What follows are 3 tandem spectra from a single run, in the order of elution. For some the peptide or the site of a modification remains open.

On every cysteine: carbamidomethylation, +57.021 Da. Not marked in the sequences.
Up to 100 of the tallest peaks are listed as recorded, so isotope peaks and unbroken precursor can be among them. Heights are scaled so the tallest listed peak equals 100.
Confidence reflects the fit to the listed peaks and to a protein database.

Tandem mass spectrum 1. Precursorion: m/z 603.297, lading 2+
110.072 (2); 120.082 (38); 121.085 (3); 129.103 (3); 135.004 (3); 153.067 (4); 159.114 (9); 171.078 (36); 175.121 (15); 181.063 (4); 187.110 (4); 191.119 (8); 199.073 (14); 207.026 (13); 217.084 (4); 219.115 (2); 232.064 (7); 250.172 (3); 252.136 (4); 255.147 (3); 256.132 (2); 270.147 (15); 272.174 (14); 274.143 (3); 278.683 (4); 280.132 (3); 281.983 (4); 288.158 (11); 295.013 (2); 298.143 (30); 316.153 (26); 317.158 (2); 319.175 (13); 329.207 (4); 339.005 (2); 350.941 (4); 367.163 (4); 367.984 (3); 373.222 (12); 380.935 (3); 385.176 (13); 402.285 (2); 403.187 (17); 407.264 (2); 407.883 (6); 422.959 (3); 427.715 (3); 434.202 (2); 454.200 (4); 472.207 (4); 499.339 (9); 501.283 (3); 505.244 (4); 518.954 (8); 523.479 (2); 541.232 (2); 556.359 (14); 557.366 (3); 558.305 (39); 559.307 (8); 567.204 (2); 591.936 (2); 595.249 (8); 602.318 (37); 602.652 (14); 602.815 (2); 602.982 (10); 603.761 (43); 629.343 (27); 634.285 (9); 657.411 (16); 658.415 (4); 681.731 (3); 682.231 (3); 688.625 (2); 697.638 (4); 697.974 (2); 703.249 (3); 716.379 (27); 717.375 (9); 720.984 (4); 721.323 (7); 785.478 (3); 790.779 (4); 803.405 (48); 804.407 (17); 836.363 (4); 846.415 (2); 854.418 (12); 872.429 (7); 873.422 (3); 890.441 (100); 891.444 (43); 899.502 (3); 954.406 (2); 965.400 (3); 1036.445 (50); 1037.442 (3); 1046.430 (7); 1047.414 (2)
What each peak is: y1 +R 175.121; y2 +P 272.174; y3 +T 373.222; y4 +Q 501.283; y5 +G 558.305; y6 +A 629.343; y7 +S 716.379; y8 +S 803.405; y9 +S 890.441; b2 +[Acetyl]-SS 217.084; b3 +V 316.153; b4 +S 403.187; y2-NH3 255.147; y9-H2O 872.429; b2-H2O 199.073; b3-H2O 298.143; b4-H2O 385.176; b5-H2O 472.207; a3 288.158; int SV-CO 159.114; int SV 187.110; int SVS-H2O 256.132; int SVS 274.143; b3 13C 317.158; y5 13C 559.307; y7 13C 717.375; y8 13C 804.407; y9 13C 891.444
Call: [Acetyl]-SSVSSSAGQTPR [secure]
Modified residues: acetylation on the N-terminus
Backbone bonds with an ion: 10 of 11
Measured neutral mass: 1204.579 Da

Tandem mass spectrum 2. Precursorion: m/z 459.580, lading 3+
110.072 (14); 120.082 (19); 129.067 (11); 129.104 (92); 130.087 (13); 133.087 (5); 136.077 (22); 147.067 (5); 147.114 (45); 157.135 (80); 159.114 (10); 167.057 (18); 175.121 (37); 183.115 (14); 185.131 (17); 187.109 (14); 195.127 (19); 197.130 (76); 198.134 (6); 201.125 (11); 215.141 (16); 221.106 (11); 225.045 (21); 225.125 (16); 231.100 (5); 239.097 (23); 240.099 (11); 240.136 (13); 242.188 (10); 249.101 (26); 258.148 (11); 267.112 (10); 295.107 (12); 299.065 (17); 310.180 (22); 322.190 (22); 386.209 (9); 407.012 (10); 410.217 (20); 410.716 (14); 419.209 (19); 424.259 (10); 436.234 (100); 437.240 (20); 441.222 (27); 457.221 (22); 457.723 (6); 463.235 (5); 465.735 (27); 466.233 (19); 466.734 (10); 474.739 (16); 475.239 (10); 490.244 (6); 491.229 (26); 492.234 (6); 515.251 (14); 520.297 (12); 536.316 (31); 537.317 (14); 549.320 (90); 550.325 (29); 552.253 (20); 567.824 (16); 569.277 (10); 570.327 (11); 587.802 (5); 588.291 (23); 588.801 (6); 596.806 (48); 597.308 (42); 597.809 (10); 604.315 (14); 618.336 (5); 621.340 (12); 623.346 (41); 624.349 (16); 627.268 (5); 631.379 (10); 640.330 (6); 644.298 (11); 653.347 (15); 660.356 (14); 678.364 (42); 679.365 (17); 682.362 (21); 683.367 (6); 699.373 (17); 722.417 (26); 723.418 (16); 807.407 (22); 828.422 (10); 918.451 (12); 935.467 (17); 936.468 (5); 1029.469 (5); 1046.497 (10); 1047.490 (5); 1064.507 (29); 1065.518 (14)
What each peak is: y1 +R 175.121; y2 +F 322.190; y3 +N 436.234; y4 +I 549.320; y5 +E 678.364; y6 +E 807.407; y7 +Q 935.467; y8 +E 1064.507; y9++ +K 596.806; y10++ +L 653.347; b2 +AL 185.131; b5 +KEQ 570.327; b6 +E 699.373; b7 +E 828.422; y3-NH3 419.209; y5-H2O 660.356; y8-H2O 1046.497; y9-H2O++ 587.802; y9-NH3++ 588.291; b4-H2O 424.259; a2 157.135; int KEQ 386.209; int KEQE 515.251; imm F 120.082; y3 13C 437.240; y4 13C 550.325; y9++ 13C 597.308; y9++ 13C2 597.809; y5 13C 679.365; y7 13C 936.468; y8 13C 1065.518
Call: ALKEQEEINFR [secure]
Modified residues: none
Backbone bonds with an ion: 10 of 10
Measured neutral mass: 1375.718 Da

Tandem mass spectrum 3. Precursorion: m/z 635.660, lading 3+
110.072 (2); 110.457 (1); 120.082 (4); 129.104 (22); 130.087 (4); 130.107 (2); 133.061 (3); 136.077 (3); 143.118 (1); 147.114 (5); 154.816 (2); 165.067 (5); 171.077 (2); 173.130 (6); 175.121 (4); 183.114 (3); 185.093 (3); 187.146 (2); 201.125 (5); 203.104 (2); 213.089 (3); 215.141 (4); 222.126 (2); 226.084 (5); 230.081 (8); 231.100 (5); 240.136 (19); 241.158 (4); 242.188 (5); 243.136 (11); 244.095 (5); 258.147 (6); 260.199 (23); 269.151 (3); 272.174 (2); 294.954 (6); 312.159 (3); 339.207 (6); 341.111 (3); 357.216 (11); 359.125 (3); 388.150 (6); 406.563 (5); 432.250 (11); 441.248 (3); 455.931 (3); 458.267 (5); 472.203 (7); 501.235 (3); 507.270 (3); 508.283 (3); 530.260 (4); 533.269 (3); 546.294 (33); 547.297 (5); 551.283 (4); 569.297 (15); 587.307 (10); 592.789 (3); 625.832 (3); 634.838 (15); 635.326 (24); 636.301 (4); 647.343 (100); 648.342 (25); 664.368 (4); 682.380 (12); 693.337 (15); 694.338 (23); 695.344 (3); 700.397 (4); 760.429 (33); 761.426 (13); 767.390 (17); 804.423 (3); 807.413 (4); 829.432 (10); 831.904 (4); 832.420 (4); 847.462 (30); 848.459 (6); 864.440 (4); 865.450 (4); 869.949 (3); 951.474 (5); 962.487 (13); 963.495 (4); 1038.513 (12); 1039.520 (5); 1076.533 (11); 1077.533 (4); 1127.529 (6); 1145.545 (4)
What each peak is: y1 +K 147.114; y2 +L 260.199; y4 +GD 432.250; y5 +N 546.294; y6 +T 647.343; y7 +L 760.429; y8 +S 847.462; y9 +D 962.487; y10 +N 1076.533; b2++ +KK 129.104; y1-NH3 130.087; y2-H2O 242.188; y3-H2O 357.216; y10-NH3++ 530.260; int VT-CO 173.130; int VT-H2O 183.114; int LT-CO 187.146; int VT 201.125; int TE-CO 203.104; int TE-H2O 213.089; int LT 215.141; int EN-H2O 226.084; int ND 230.081; int TE 231.100; int EL 243.136; int EN 244.095; int END-H2O 341.111; int END 359.125; int TNGD 388.150; int KVTE 458.267; y5 13C 547.297; y6 13C 648.342; y7 13C 761.426; y8 13C 848.459; y9 13C 963.495; y10 13C 1077.533
Call: KKVTELENDSLTNGDLK via the M+1 peak [favoured] / KKVTELEN[Deamidated]DSLTNGDLK [outside chance]
The 1 Da shift has two readings: isotope or deamidation.
Measured neutral mass: 1903.958 Da (M+1 peak)

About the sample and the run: Origin (species): Homo sapiens. Fragmented by HCD.